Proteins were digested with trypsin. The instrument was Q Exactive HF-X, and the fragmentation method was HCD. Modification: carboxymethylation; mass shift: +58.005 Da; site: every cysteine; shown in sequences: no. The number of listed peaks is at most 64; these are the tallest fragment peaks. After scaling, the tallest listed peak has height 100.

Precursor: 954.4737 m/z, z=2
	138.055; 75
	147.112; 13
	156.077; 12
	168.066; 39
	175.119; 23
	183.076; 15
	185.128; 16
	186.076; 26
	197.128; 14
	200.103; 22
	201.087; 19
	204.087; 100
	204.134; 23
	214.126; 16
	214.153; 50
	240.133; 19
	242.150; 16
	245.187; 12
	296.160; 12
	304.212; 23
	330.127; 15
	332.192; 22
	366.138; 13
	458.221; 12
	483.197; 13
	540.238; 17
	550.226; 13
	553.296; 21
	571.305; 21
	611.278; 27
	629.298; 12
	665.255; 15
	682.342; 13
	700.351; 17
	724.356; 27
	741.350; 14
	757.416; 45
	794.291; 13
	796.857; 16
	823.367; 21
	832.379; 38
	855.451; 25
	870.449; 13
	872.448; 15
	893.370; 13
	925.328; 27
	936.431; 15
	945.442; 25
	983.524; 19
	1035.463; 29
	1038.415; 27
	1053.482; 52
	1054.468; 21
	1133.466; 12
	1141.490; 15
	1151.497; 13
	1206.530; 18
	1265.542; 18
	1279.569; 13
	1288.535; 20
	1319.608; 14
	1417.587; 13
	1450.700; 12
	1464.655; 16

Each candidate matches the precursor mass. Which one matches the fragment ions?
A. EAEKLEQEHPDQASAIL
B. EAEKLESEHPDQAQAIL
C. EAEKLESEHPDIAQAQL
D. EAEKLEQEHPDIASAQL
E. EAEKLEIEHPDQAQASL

B fits best. Count of matched b and y ions: 9 for A, 13 for B, 9 for C, 6 for D and 6 for E.

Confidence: 0.99
Fragment annotation:
1053.48,b9
832.38,b15^2
1035.46,b9-H2O
611.28,int(PDQAQA)
855.45,y8
823.37,b15-H2O^2
553.30,b5-H2O
571.31,b5
201.09,b2
1265.54,b11
700.35,b6
540.24,int(PDQAQ)
1464.66,b13
796.86,b14^2
183.08,b2-H2O
330.13,b3
1319.61,y12-H2O
682.34,b6-H2O
1450.70,y13
245.19,y2
458.22,b4